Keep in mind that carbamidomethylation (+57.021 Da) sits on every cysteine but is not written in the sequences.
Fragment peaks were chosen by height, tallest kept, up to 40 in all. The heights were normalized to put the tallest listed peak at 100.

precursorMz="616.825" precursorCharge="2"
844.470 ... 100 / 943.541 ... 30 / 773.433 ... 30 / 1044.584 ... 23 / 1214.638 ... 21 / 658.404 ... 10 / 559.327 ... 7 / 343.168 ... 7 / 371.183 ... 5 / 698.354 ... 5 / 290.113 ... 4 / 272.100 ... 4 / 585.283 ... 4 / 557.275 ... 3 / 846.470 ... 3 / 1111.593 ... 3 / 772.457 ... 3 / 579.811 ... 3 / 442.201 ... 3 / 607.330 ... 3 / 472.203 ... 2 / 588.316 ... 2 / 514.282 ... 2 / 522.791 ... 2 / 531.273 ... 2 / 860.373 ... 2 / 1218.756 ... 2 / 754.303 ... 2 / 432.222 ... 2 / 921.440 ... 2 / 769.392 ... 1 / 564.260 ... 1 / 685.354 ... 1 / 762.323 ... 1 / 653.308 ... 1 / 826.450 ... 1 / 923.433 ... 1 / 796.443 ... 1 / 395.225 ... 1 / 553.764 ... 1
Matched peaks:
658.404  y6
773.433  y7
844.470  y8
943.541  y9
1044.584  y10
522.791  y10^2
588.316  y11^2
290.113  b3
860.373  b9
826.450  y8-18
514.282  y10-17^2
272.100  b3-18
Proposed sequence: GMTVADVDALLK (prob. 0.99)
Modified residues: none; Formula: C53H93N13O18S; Calculated monoisotopic mass: 1231.6482 Da; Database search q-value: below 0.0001; Organism: Periconia digitata; Precursor neutral mass: 1231.635 Da

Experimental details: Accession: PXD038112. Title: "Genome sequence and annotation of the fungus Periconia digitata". Source organism: Periconia digitata. Sample details: strain: Y3 (CNCM I-4278); material: mycelium. The peptides come from proteins digested with trypsin. The instrument was timsTOF Pro.